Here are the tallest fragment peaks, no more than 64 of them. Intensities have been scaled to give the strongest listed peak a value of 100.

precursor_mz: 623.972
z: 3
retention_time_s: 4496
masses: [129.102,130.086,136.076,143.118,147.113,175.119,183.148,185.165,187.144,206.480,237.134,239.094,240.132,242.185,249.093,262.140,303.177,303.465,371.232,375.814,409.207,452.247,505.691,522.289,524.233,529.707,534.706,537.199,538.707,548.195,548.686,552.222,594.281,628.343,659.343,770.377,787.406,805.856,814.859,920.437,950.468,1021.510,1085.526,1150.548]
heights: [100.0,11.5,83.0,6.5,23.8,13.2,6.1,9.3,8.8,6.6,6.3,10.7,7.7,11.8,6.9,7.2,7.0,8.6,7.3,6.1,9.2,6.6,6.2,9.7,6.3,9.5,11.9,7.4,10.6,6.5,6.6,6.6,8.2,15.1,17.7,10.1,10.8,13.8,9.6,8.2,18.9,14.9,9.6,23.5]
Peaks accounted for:
147.113  y1+
262.140  y2+
409.207  y3+
522.289  y4+
659.343  y5+
787.406  y6+
950.468  y7+
1021.510  y8+
1150.548  y9+
814.859  y13++
242.185  b2+
371.232  b3+
920.437  b8+
129.102  y1-H2O+
130.086  y1-NH3+
770.377  y6-NH3+
805.856  y13-H2O++
136.076  immonium Y
Best hit: LKEEGYEAYQHLFDK
Estimated probability: 99%
Other contenders: none
Mods: none
Molecular formula: C86H124N20O27
Monoisotopic mass: 1868.8945 Da
Cleavages seen: 11 of 14
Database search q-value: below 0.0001
Source protein: Peptide methionine sulfoxide reductase MsrB (msrB, A0ABM5LXM9)
Residues: 130-144
Organism: Bacillus atrophaeus
Residues whose order the peaks leave open: L1-K2, E4-Y6

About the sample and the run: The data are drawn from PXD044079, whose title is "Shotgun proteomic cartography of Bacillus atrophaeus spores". The material is from Bacillus atrophaeus ATCC 9372. The sample: strain: ATCC 9372; material: spores; extract: SDS-PAGE single band, trypsin digest. The protease used was trypsin. Acquisition was done on Q Exactive HF.